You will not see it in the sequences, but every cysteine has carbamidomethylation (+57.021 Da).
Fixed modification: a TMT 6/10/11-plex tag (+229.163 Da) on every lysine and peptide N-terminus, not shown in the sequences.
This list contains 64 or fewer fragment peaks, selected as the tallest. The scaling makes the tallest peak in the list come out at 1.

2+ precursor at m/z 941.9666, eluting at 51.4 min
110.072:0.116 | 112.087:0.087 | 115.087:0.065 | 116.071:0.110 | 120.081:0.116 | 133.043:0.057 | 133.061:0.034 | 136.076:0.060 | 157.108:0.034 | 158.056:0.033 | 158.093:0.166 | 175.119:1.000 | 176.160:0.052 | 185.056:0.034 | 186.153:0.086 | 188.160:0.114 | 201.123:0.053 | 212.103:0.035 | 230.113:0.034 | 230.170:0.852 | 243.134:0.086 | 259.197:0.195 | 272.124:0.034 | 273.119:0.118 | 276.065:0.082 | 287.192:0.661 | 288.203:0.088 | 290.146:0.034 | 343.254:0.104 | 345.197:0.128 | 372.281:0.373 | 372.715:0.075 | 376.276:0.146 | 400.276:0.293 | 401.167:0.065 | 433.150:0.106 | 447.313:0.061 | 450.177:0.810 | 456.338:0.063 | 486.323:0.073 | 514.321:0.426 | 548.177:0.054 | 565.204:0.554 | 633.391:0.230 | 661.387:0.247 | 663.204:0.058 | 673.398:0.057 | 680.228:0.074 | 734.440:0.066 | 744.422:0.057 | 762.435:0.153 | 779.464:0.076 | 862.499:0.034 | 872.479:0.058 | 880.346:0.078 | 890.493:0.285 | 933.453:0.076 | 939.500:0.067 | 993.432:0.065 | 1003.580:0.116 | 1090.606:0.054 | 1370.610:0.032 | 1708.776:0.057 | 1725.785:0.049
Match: GINFTQLSIDN[+0.9840]CDR (prob. 99%)
Formula: C76[13C]4H128N21[15N]O28S; Theoretical neutral mass: 1881.9094 Da; Precursor error: +4.9 ppm; Bond coverage: 13 of 13; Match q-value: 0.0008; Protein match: Titin (Ttn, A2ASS6); Position in protein: 25863-25876; Organism: Mus musculus; Neutral mass: 1881.919 Da
Identified fragments: 112.087 = imm(R-NH3), 120.081 = imm(F), 133.043 = imm(C(cam)), 157.108 = y1-H2O+, 158.093 = y1-NH3+, 175.119 = y1+, 201.123 = internal-LS, 212.103 = internal-TQ-H2O, 230.113 = internal-TQ, 230.170 = intact tag, 259.197 = a1+, 273.119 = y2-NH3+, 276.065 = internal-N[+0.9840]C, 287.192 = b1+, 290.146 = y2+, 372.281 = a2+, 400.276 = b2+, 433.150 = y3-NH3+, 450.177 = y3+, 486.323 = a3+, 514.321 = b3+, 548.177 = y4-NH3+, 565.204 = y4+, 633.391 = a4+, 661.387 = b4+, 663.204 = y5-NH3+, 680.228 = y5+, 734.440 = a5+, 744.422 = b5-H2O+, 762.435 = b5+, 862.499 = a6+, 872.479 = b6-H2O+, 880.346 = y7+, 890.493 = b6+, 933.453 = precursor-NH3++, 993.432 = y8+, 1003.580 = b7+, 1090.606 = b8+

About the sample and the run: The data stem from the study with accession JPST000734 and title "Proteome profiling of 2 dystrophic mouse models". Species sampled: Mus musculus. Conditions of this sample: strain: C57BL/6 background; material: tibialis anterior muscle; health: mixed: healthy and Duchenne muscular dystrophy models; time: 80 weeks of age; multiplexed genotypes: wild type, mdx, mdx52 (3 mice each); fraction: IEF fraction 16. Digestion was done with trypsin. These are HCD spectra acquired on Q Exactive.